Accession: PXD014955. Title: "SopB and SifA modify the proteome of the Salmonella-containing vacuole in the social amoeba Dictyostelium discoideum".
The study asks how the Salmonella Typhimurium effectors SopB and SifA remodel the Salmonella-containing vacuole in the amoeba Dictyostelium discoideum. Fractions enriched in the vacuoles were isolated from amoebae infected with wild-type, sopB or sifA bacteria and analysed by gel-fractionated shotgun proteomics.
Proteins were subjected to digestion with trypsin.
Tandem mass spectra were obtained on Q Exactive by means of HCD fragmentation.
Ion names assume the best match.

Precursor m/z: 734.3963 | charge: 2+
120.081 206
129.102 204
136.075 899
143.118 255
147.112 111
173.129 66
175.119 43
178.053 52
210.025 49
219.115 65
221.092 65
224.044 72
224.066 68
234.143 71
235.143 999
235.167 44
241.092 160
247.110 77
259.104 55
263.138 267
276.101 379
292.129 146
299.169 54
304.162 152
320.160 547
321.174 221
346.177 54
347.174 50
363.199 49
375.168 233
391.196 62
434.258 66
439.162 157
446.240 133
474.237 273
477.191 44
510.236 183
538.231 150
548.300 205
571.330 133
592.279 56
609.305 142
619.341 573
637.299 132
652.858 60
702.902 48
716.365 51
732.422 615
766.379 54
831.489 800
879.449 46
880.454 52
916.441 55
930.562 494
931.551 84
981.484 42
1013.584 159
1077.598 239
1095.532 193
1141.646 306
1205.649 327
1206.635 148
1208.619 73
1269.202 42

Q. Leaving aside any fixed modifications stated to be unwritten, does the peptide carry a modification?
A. Yes. Modification list: oxidation on M5.

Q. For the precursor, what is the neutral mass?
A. Mass (neutral) 1466.778 Da, computed as (m/z − 1.00728) × 2.

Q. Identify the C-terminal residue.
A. K, lysine.

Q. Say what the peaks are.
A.
- 235.143: a2
- 136.075: immonium Y
- 831.489: y8
- 732.422: y7
- 619.341: y6
- 320.160: b3
- 930.562: y9
- 276.101: int(GAM(ox))
- 1205.649: y12
- 1141.646: y12-CH4SO
- 263.138: b2
- 1077.598: y10
- 375.168: int(GAM(ox)V)
- 321.174: y3
- 548.300: y5
- 129.102: y1-H2O
- 510.236: a5
- 439.162: int(YGAM(ox))
- 538.231: b5
- 292.129: int(YGA)
- 609.305: a6
- 637.299: b6
- 147.112: y1
- 247.110: int(M(ox)V)
- 234.143: y2
- 434.258: y4
- 221.092: int(YG)
- 219.115: int(M(ox)V-CO)
- 391.196: b4
- 346.177: int(M(ox)VV)
- 299.169: int(IAN)
- 363.199: a4

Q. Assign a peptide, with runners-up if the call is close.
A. VYGAM(ox)VVIANLSSK
Confidence: 99%

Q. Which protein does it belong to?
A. Actin-binding protein F (abpF, Q54ET6, Dictyostelium discoideum), residues 1648 to 1661.

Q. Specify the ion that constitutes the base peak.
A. The signal at m/z 235.143 is annotated a2: the first 2 residues (VY), charge 1+, minus CO.

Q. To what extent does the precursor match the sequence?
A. The error is -1.5 ppm relative to the theoretical m/z of 734.3974.

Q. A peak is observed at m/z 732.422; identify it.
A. The ion at m/z 732.422 is y7, corresponding to the last 7 residues (IANLSSK), charge 1+.